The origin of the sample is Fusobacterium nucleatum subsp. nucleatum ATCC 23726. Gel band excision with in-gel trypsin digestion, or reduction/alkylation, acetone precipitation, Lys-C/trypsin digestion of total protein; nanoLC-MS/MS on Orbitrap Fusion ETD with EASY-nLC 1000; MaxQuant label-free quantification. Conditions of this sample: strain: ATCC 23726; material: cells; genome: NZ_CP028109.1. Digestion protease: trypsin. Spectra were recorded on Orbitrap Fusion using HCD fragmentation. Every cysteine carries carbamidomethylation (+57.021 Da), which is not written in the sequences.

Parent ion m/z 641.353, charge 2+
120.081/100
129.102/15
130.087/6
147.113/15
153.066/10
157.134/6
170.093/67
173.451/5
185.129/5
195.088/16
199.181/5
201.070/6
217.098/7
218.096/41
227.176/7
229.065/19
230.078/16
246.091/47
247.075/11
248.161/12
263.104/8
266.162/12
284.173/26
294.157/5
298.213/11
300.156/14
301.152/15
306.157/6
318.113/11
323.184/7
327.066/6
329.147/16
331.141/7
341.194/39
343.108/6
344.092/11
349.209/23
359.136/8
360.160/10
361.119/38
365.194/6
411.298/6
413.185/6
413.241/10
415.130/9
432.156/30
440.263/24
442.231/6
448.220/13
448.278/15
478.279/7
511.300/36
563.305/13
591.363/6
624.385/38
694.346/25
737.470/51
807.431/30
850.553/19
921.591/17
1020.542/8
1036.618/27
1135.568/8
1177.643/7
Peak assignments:
147.113: y1 +K
284.173: y2 +H
341.194: y3 +G
440.263: y4 +V
511.300: y5 +A
624.385: y6 +I
737.470: y7 +I
850.553: y8 +I
921.591: y9 +A
1036.618: y10 +D
246.091: b2 +NM
361.119: b3 +D
432.156: b4 +A
129.102: y1-H2O
130.087: y1-NH3
266.162: y2-H2O
323.184: y3-H2O
229.065: b2-NH3
343.108: b3-H2O
344.092: b3-NH3
415.130: b4-NH3
218.096: a2
157.134: internal AI-CO
185.129: internal AI
195.088: internal GH
199.181: internal II-CO
227.176: internal II
247.075: internal MD
294.157: internal VGH
298.213: internal AII
300.156: internal DAI
318.113: internal MDA
365.194: internal AVGH
411.298: internal AIII
413.241: internal DAII
Match: NMDAIIIAVGHK
Match probability: 0.99
Close rivals: none in contention
Formula: C56H96N16O16S
Explained intensity: 58%
Bond coverage: 10 of 11
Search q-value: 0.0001
Neutral mass: 1280.691 Da
Order not shown by the fragments: N1-M2